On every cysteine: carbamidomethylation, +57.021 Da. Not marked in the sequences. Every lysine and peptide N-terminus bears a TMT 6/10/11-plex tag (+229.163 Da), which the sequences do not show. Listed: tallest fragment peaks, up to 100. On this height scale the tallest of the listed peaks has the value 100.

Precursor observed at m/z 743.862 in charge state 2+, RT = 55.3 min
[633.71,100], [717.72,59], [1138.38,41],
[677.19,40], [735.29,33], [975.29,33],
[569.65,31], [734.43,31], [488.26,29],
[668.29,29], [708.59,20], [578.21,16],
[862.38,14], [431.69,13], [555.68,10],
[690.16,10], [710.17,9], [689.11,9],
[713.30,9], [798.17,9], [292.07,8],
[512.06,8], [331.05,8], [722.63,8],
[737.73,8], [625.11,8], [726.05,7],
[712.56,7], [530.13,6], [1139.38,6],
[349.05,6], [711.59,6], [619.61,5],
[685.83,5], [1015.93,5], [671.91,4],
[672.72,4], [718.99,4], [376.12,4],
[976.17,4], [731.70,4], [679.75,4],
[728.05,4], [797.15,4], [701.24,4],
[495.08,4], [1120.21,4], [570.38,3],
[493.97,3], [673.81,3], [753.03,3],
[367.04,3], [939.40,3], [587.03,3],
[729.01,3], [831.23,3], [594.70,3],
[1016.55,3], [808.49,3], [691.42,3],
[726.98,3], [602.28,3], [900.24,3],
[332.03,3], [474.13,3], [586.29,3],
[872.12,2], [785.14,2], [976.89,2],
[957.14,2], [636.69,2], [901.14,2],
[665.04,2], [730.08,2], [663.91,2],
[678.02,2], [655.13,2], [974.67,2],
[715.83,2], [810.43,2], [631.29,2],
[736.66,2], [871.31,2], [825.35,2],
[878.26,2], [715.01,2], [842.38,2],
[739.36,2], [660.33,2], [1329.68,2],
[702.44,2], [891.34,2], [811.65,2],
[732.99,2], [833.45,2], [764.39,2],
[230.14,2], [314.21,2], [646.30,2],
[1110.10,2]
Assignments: 349.05 [y3]; 625.11 [y5]; 900.24 [y7]; 367.04 [b1]; 530.13 [b2]; 862.38 [b5]; 431.69 [b5^2+]; 975.29 [b6]; 488.26 [b6^2+]; 1138.38 [b7]; 569.65 [b7^2+]; 633.71 [b8^2+]; 677.19 [b9^2+]; 331.05 [y3-18]; 495.08 [y4-17]; 939.40 [y8-18]; 668.29 [b9-18^2+]; 976.17 [b6 isotope]; 1139.38 [b7 isotope]
Call: HYGFQLYQSD, 99%
Modified residues: only the fixed ones
Explained intensity: 47%
Bonds covered: 8 of 9
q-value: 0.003
Species: Mus musculus
Termini: one end was not made by the enzyme
Order not shown by the fragments: F4-Q5

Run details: Sample: Mus musculus. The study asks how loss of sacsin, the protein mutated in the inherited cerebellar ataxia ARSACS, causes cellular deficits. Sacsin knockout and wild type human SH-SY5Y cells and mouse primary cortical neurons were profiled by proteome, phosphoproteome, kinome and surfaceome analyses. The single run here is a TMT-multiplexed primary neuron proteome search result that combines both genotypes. Peptides were produced with trypsin as the protease. The technique used to fragment the peptides was CID. The fragment scans are low resolution (about ±0.5 m/z).